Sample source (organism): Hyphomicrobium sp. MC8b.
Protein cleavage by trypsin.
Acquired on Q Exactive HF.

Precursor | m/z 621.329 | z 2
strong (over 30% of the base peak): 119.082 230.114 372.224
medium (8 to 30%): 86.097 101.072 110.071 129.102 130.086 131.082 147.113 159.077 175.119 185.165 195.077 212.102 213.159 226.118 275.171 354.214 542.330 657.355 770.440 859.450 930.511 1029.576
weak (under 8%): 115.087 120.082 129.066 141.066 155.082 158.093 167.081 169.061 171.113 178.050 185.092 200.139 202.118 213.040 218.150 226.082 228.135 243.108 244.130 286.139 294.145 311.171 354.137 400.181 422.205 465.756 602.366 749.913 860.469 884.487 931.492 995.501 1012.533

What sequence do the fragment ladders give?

The precursor's neutral mass is 1240.643 Da, given m/z 621.329 and charge 2+.

y series, C-terminal end first, starting from the mass of water plus a proton (19.018):
y1 147.113: +128.095 = K
y2 218.150: +71.037 = A
y3 275.171: +57.021 = G
y4 372.224: +97.053 = P
y6 542.330: +170.106 = a gap that could be A + V, or G + L/I
y7 657.355: +115.025 = D
y8 770.440: +113.085 = L/I
y9 884.487: +114.047 = N
y10 1012.533: +128.046 = Q
Last y ion to whole peptide (MH+): 229.12 = a gap that could be Q + T

What the steps support is [gap 229.12]QNLD[gap 170.106]PGAK; they leave the rest open. Each L may be isoleucine.

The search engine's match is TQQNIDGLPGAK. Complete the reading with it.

TQ weighs 229.106, for the gap of 229.12.
GL weighs 170.106, for the gap of 170.106.
Its calculated mass is 1240.641 Da, and the precursor gives 1240.643.

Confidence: 99%
Fragment ions: y1 = 147.113; y2 = 218.150; y3 = 275.171; y4 = 372.224; y6 = 542.330; y7 = 657.355; y8 = 770.440; y9 = 884.487; y10 = 1012.533; b2 = 230.114; y1-H2O = 129.102; y1-NH3 = 130.086; y2-H2O = 200.139; y4-H2O = 354.214; b2-H2O = 212.102; a2 = 202.118; internal GA = 129.066; internal PG = 155.082; internal GL = 171.113; internal PGA = 226.118; internal NI = 228.135; internal QN = 243.108; internal IDG = 286.139; internal NIDG = 400.181; imm. L/I = 86.097; imm. Q = 101.072